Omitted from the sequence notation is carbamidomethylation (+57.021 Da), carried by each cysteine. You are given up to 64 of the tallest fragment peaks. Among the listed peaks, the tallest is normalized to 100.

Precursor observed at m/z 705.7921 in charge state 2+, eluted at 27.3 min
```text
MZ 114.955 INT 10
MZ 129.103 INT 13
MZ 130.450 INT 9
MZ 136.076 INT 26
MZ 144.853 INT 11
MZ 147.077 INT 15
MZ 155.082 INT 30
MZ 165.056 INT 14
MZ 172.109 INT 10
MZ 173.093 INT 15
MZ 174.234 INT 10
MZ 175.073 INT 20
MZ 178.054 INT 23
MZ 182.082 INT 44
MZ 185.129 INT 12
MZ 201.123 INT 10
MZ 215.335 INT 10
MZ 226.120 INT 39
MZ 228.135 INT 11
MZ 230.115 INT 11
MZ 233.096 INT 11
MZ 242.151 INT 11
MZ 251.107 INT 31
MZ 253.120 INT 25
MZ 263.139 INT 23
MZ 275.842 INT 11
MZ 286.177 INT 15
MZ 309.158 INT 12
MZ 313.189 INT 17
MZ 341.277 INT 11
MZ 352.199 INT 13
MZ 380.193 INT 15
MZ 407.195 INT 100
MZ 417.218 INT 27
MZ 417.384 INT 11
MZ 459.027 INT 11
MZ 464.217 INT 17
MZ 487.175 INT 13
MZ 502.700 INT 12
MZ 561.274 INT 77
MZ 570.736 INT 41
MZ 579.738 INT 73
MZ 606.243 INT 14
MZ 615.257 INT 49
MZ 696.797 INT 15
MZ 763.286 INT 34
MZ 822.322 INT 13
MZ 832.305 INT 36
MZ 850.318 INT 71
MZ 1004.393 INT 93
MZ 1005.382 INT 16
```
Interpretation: SSDDRSDSPGPGAY
Reliability: 99%
Competing matches: none close
Formula: C56H83N17O26
Theoretical neutral mass: 1409.5695 Da
Precursor mass error: +0.1 ppm
Share of listed intensity explained: 69%
Bond coverage: 7 of 13
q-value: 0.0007
Species: Marchantia polymorpha
Measured neutral mass: 1409.570 Da
Specificity: one end was not made by the enzyme
Fragment assignments:
136.076: Imm-Y
147.077: a(2)
155.082: int(PG)
175.073: b(2)
182.082: y(1)
226.120: int(PGA)
253.120: y(2)
309.158: int(PGPG)
380.193: int(PGPGA)
407.195: y(4)
464.217: y(5)
502.700: b(10)^2
561.274: y(6)
570.736: b(12)-18^2
579.738: b(12)^2
606.243: b(13)-18^2
615.257: b(13)^2
696.797: precursor-18^2
763.286: b(7)
822.322: a(8)
832.305: b(8)-18
850.318: b(8)
1004.393: b(10)

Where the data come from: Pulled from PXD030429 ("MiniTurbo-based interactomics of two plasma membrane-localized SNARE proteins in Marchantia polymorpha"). The sample under study is from Marchantia polymorpha. Protease: trypsin. Instrument and fragmentation method: Q Exactive, HCD.